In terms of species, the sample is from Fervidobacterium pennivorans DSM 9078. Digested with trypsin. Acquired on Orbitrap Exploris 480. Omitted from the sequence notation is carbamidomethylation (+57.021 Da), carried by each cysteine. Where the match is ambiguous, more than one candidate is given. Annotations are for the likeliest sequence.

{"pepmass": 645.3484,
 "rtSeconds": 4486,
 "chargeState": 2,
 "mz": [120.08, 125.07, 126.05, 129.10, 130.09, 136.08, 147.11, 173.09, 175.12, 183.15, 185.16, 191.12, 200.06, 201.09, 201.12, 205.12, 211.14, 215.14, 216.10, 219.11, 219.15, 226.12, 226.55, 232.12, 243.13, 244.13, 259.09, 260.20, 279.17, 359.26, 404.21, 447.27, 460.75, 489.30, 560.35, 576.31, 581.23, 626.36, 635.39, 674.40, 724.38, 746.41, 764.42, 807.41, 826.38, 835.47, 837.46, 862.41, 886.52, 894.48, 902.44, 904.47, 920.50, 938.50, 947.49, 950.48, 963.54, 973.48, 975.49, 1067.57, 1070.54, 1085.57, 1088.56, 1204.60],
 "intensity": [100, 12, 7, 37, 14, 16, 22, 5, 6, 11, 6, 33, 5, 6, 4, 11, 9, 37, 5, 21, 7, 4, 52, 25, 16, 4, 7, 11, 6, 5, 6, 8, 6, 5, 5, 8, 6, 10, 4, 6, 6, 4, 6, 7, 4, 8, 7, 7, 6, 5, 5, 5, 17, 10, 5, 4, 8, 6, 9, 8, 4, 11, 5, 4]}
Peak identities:
205.12,y2 +VS
211.14,b2 +LP
447.27,b4 +VH
560.35,b5 +I
674.40,b6 +N
837.46,b7 +Y
938.50,b8 +T
1085.57,b9 +F
826.38,y7-NH3
920.50,b8-H2O
460.75,b8-H2O(2+)
1067.57,b9-H2O
183.15,a2
724.38,int PVHINY
120.08,immonium F
136.08,immonium Y
Putative peptide: LPVHINYTFVS - secure, 99%
PTMs: none
Explained intensity: 32%
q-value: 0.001
From protein: ABC-type sugar transport system, periplasmic component (Ferpe_0448, H9UAP5)
Residues: 299-309
Taxon: Fervidobacterium pennivorans
Specificity: one end was not made by the enzyme